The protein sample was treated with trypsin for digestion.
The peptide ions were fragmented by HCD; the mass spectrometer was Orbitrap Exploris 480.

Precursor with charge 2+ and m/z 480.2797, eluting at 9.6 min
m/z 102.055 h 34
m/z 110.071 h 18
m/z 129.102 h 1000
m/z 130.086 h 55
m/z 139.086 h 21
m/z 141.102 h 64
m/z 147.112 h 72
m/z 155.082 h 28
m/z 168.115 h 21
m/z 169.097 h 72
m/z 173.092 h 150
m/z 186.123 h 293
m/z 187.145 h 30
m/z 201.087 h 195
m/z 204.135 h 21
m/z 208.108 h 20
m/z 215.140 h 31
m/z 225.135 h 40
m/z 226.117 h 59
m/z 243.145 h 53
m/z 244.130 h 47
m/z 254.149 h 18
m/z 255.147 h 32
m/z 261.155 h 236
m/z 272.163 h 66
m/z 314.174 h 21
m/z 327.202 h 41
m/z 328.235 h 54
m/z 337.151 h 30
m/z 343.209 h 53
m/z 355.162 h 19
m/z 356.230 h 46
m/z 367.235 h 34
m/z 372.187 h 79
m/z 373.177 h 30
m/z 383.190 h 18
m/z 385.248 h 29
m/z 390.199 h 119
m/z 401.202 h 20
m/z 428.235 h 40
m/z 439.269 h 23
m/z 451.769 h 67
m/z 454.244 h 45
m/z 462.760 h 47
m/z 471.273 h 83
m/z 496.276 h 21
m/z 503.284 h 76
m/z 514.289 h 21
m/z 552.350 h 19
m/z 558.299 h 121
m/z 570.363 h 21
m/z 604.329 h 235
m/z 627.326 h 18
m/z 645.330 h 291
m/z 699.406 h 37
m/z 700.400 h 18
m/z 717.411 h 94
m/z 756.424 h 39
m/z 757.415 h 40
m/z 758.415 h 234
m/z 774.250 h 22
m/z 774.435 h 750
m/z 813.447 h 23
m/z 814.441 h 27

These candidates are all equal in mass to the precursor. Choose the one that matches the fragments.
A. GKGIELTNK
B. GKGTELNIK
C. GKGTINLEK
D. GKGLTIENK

Answer D: GKGLTIENK. The matched b and y ions number 11 for A, 7 for B, 8 for C and 14 for D.

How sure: 99%
Annotated peaks: 147.112 is y1, 261.155 is y2, 390.199 is y3, 503.284 is y4, 604.329 is y5, 717.411 is y6, 774.435 is y7, 451.769 is y8(2+), 186.123 is b2, 243.145 is b3, 356.230 is b4, 570.363 is b6, 699.406 is b7, 813.447 is b8, 129.102 is y1-H2O, 130.086 is y1-NH3, 244.130 is y2-NH3, 372.187 is y3-H2O, 756.424 is y7-H2O, 757.415 is y7-NH3, 168.115 is b2-H2O, 169.097 is b2-NH3, 225.135 is b3-H2O, 226.117 is b3-NH3, 439.269 is b5-H2O, 552.350 is b6-H2O, 328.235 is a4, 471.273 is p-H2O(2+), 187.145 is internal-LT-CO, 215.140 is internal-LT, 102.055 is immonium E